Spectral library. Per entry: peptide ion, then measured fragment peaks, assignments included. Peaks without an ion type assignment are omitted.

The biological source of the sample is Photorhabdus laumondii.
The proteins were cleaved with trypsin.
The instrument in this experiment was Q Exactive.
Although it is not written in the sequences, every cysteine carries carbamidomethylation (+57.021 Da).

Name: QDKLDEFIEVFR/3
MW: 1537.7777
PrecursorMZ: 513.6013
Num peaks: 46
120.081 715 immonium F
158.093 33 y1-NH3+
175.119 197 y1+
201.124 27 internal LD-CO
215.139 46 internal IE-CO
226.083 19 b2-H2O+
229.119 40 internal LD
233.165 66 internal FI-CO
243.133 57 internal IE
244.093 16 b2+
245.077 35 internal DE
261.159 19 internal FI
277.118 14 internal EF
291.649 24 b5-H2O++
305.161 90 y2-NH3+
322.188 152 y2+
332.195 35 y5++
354.177 15 b3-H2O+
355.160 29 b3-NH3+
358.164 16 internal LDE
372.190 16 b3+
392.147 14 internal DEF
404.229 17 y3-NH3+
421.256 356 y3+
429.704 34 b7-H2O++
438.707 18 b7++
467.261 14 b4-H2O+
468.245 66 b4-NH3+
485.272 23 b4+
486.257 18 internal KLDE
505.230 17 internal LDEF
532.289 101 y4-H2O+
550.299 999 y4+
582.287 34 b5-H2O+
583.273 112 b5-NH3+
600.302 25 b5+
663.383 402 y5+
711.333 52 b6-H2O+
712.319 95 b6-NH3+
729.344 102 b6+
810.452 64 y6+
858.399 110 b7-H2O+
859.390 116 b7-NH3+
876.411 113 b7+
939.496 19 y7+
1054.529 29 y8+
Certainty: very high, 99%